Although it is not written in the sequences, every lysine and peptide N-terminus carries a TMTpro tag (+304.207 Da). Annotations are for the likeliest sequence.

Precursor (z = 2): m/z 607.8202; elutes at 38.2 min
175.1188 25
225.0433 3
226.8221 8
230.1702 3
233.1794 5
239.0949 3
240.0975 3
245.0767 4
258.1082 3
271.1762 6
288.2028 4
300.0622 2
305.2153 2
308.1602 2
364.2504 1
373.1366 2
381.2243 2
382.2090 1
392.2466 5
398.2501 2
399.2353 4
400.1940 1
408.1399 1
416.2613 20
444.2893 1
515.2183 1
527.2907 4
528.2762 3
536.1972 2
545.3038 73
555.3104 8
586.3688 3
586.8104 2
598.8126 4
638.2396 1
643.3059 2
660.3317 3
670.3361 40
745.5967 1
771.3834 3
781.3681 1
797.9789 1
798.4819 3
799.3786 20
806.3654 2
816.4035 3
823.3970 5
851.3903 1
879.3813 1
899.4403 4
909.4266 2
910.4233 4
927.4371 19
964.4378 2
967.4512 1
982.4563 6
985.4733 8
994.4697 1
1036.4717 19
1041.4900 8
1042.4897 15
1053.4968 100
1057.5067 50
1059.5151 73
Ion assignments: y1 175.1188, EQ-H2O internal 240.0975, DE internal 245.0767, EQ internal 258.1082, y2-NH3 271.1762, y2 288.2028, tag ion 305.2153, a1 364.2504, DEQ internal 373.1366, b1 392.2466, y3-H2O 398.2501, y3-NH3 399.2353, YDE internal 408.1399, y3 416.2613, y4-H2O 527.2907, y4-NH3 528.2762, YDEQ internal 536.1972, y4 545.3038, b2 555.3104, prec-H2O^2 598.8126, y5-NH3 643.3059, y5 660.3317, b3 670.3361, a4 771.3834, b4-H2O 781.3681, b4 799.3786, y6-NH3 806.3654, y6 823.3970, a5 899.4403, b5-H2O 909.4266, b5 927.4371
Best hit: SYDEQIR - 0.99
PTMs: only the fixed ones
Chemical formula: C46[13C]7H84N12[15N]2O18
Theoretical neutral mass: 1213.6264 Da
Mass error: -0.4 ppm
Matched intensity: 45%
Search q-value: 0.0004
Taxon: Bdellovibrio bacteriovorus

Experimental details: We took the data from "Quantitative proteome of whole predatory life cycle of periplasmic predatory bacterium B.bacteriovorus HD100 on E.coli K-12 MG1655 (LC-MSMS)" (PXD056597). The sample material stems from Bdellovibrio bacteriovorus HD100. The sample: strain: HD100 and K-12 MG1655; material: cell pellet; genotype: wild type; medium: Ca/HEPES buffer. Enzymatic digestion was performed using trypsin. These spectra were measured on Orbitrap Fusion Lumos.